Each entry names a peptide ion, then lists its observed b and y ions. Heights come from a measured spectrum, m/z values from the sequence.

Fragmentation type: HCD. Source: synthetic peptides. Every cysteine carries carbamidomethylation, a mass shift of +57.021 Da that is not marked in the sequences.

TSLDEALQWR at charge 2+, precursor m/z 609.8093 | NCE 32
175.119, 15% [y1]; 189.087, 32% [b2]; 302.171, 1% [b3]; 361.198, 20% [y2]; 417.198, 6% [b4]; 489.257, 27% [y3];
602.341, 34% [y4]; 617.278, 2% [b6]; 673.378, 48% [y5]; 802.421, 48% [y6]; 917.448, 100% [y7]; 1030.532, 46% [y8];
1117.564, 7% [y9]

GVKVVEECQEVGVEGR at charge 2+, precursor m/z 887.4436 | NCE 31
175.119, 50% [y1]; 232.140, 25% [y2]; 285.192, 25% [b3]; 361.183, 25% [y3]; 384.261, 100% [b4]; 483.329, 25% [b5];
517.273, 38% [y5]; 616.341, 25% [y6]; 745.384, 12% [y7]; 809.399, 38% [y14++]; 873.442, 12% [y8]; 1033.473, 50% [y9];
1162.516, 50% [y10]; 1291.558, 75% [y11]; 1390.627, 88% [y12]; 1489.695, 38% [y13]

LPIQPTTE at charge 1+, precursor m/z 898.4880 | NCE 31
148.060, 3% [y1]; 211.144, 54% [b2]; 249.108, 27% [y2]; 324.228, 29% [b3]; 350.156, 12% [y3]; 447.209, 98% [y4];
452.287, 100% [b4]; 549.340, 3% [b5]; 575.267, 15% [y5]; 650.387, 6% [b6]; 751.435, 2% [b7]; 785.404, 16% [y7]